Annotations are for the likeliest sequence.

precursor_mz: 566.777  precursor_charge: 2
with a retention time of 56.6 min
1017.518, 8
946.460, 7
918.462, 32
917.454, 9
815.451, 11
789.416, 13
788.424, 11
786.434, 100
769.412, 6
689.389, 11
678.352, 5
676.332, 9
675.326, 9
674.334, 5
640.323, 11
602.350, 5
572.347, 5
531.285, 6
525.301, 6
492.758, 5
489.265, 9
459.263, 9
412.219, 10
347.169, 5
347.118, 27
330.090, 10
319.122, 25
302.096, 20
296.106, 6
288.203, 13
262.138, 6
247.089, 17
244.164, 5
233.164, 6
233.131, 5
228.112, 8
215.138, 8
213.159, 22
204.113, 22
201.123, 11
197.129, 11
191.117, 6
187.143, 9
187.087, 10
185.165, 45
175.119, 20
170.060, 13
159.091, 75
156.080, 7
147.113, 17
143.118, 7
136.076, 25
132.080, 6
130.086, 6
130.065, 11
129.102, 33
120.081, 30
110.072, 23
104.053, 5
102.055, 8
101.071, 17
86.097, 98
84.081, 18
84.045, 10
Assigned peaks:
m/z 786.434: y7+
m/z 86.097: immonium L/I
m/z 159.091: immonium W
m/z 129.102: y1-H2O+
m/z 347.118: b2+
m/z 319.122: a2+
m/z 84.081: immonium K-NH3
m/z 147.113: y1+
m/z 689.389: y6+
m/z 412.219: internal PSLN
m/z 489.265: y4+
m/z 946.460: y8+
m/z 130.086: y1-NH3+
m/z 262.138: y2+
m/z 769.412: y7-NH3+
m/z 525.301: internal PSLNL
m/z 602.350: y5+
Hits:
#1 WC(+57.02)PSLNLDK (99%)
Modified residues: carbamidomethylation on C2
Elemental formula: C50H77N13O15S
Share of listed intensity explained: 45%
Cleavages seen: 7 of 8
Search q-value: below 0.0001
Order not shown by the fragments: N6-L7

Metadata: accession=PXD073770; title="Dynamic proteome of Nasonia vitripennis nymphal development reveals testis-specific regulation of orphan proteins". Organism: Nasonia vitripennis. The digesting enzyme was trypsin. MS used: Q Exactive HF.